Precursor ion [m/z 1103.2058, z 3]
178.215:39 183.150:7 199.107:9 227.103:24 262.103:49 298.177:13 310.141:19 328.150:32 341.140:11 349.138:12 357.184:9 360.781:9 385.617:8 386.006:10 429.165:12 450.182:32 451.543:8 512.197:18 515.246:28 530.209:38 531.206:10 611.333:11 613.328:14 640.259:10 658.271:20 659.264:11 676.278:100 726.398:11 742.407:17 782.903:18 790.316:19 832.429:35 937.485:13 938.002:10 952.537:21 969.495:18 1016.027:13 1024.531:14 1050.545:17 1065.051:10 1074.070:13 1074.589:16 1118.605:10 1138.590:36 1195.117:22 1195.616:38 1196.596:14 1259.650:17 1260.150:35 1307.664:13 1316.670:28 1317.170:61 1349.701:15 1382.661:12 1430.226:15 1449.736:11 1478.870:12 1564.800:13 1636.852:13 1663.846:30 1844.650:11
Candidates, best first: {"KSPSDVKPLPSPDTDVPLSSVEIENPETSDQ": 0.99}
PTMs: none | Mass error: -1.1 ppm | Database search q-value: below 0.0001 | From protein: Glycophorin-A (GYPA, P02724) | Species: Homo sapiens | Observed mass: 3306.596 Da
Matched peaks:
b2-17	199.107
internal-PE	227.103
y2	262.103
internal-LPS	298.177
internal-PET-18	310.141
internal-PET	328.150
y3	349.138
y4	450.182
b5	515.246
internal-PETSD	530.209
y6-18	658.271
y6-17	659.264
y6	676.278
b7	742.407
b15^2	782.903
y7	790.316
b16^2	832.429
b18^2	937.485
b9	952.537
b20-17^2	1016.027
b20^2	1024.531
b21-18^2	1065.051
b21^2	1074.070
b11-18	1118.605
b22^2	1138.590
b23^2	1195.117
b23^2 isotope	1195.616
b24^2	1259.650
b24^2 isotope	1260.150
b25-18^2	1307.664
b25^2	1316.670
b25^2 isotope	1317.170
b14	1449.736
b15	1564.800
b16	1663.846

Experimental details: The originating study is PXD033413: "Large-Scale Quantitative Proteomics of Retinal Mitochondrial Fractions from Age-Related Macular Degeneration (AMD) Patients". Species sampled: Homo sapiens. Experimental condition: material: retinal pigment epithelium, organelle-enriched fraction; clinical group: early AMD (Minnesota Grading System stage 2). The proteins had been digested by trypsin. Instrument = Orbitrap Fusion Lumos.